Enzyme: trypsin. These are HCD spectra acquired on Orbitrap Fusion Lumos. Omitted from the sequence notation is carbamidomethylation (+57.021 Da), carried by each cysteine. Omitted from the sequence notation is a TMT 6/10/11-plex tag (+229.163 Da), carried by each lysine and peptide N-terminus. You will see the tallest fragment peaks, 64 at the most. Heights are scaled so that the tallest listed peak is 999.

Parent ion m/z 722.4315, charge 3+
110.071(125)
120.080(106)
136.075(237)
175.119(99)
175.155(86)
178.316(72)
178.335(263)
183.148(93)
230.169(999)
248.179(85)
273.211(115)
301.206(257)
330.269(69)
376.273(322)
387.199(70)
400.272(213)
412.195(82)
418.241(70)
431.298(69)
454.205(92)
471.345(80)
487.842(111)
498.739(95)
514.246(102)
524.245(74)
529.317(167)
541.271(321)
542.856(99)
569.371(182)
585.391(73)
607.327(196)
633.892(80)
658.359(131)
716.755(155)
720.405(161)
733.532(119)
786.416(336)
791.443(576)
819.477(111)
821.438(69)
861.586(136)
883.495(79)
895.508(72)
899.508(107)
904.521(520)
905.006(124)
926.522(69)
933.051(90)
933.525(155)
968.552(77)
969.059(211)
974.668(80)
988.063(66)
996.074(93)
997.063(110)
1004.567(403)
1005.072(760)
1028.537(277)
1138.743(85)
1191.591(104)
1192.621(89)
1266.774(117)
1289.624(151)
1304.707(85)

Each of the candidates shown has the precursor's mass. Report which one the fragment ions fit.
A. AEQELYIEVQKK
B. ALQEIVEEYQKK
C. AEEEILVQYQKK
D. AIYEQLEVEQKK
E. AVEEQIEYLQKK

Option: E; peptide: AVEEQIEYLQKK.

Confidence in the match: almost certain
Explained peaks: 230.169 [intact tag] | 786.416 [b5] | 376.273 [y1] | 1028.537 [b7] | 301.206 [b1] | 136.075 [imm(Y)] | 400.272 [b2] | 569.371 [y5(2+)] | 529.317 [b3] | 716.755 [parent-NH3(3+)] | 861.586 [y3] | 658.359 [b4] | 733.532 [y2] | 1266.774 [y6] | 273.211 [a1] | 487.842 [y4(2+)] | 899.508 [b6] | 1191.591 [b8] | 933.051 [y11(2+)] | 1304.707 [b9] | 633.892 [y6(2+)] | 974.668 [y4] | 883.495 [y10(2+)] | 895.508 [b11(2+)] | 431.298 [y3(2+)]